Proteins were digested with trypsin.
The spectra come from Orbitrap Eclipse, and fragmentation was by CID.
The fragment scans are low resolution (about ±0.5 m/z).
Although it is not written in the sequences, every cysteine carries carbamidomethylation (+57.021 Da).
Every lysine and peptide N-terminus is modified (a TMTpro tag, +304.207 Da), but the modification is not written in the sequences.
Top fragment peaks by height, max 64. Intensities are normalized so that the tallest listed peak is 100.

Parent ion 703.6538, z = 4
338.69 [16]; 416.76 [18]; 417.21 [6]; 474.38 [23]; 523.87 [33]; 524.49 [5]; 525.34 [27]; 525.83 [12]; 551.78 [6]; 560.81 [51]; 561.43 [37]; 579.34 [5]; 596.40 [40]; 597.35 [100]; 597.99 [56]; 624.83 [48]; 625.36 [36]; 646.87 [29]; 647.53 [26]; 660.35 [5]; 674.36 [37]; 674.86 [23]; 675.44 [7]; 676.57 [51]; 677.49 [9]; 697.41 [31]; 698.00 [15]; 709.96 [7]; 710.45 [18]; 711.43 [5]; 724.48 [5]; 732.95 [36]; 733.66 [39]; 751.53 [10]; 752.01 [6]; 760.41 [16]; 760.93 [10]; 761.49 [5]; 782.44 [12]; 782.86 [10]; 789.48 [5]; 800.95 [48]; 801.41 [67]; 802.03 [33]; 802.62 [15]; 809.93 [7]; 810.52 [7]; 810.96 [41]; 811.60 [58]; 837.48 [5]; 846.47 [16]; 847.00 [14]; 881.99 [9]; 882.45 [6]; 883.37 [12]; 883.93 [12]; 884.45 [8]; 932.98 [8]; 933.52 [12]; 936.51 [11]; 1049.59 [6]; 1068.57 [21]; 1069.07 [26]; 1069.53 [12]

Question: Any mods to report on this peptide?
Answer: None.

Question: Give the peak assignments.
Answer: 579.34 [y3], 676.57 [y4], 338.69 [y4(2+)], 416.76 [y5(2+)], 474.38 [y6(2+)], 523.87 [y7(2+)], 597.35 [y8(2+)], 646.87 [y9(2+)], 697.41 [y10(2+)], 732.95 [y11(2+)], 782.86 [y12(2+)], 810.96 [y13(2+)], 846.47 [y14(2+)], 881.99 [y15(2+)], 710.45 [b3], 936.51 [b5], 1049.59 [b6], 674.36 [b10(2+)], 709.96 [b11(2+)], 760.41 [b12(2+)], 809.93 [b13(2+)], 883.93 [b14(2+)], 933.52 [b15(2+)], 1069.07 [b17(2+)], 561.43 [y3-18], 837.48 [y14-18(2+)], 789.48 [b4-18], 751.53 [b12-18(2+)], 800.95 [b13-18(2+)], 677.49 [y4 isotope], 711.43 [b3 isotope]

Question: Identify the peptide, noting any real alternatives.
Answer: YLEPEIAAGVATVFVDRPAGK - 99%